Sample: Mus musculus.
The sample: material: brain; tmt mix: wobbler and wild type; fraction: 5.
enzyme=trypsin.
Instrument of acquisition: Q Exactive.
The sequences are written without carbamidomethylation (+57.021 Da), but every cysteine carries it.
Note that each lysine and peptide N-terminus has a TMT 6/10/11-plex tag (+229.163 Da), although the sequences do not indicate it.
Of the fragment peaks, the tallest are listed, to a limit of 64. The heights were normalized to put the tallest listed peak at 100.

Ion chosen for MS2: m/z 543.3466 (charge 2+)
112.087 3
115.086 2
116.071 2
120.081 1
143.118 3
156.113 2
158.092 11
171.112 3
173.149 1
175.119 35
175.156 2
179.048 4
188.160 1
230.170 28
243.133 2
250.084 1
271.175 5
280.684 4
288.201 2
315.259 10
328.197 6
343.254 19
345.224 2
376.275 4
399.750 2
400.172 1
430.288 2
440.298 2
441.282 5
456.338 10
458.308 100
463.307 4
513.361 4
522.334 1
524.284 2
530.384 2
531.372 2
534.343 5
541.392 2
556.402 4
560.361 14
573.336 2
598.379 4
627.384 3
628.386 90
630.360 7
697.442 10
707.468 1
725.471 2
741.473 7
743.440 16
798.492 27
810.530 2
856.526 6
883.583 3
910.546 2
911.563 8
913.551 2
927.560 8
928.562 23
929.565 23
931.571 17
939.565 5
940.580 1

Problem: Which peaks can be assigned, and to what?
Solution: 112.087 R-NH3 immonium | 143.118 internal LG-CO | 158.092 y1-NH3 | 171.112 internal LG | 175.119 y1 | 230.170 intact tag | 271.175 y2-NH3 | 288.201 y2 | 315.259 a1 | 328.197 y3-NH3 | 343.254 b1 | 345.224 y3 | 440.298 y4-H2O | 441.282 y4-NH3 | 456.338 b2 | 458.308 y4 | 513.361 b3 | 534.343 precursor-H2O++ | 573.336 y5 | 628.386 b4 | 630.360 y6 | 741.473 b5 | 743.440 y7 | 798.492 b6

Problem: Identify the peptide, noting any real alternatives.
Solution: LLGDLGLR
Conf.: high
Alternative assignments: LLGDIGLR [very low]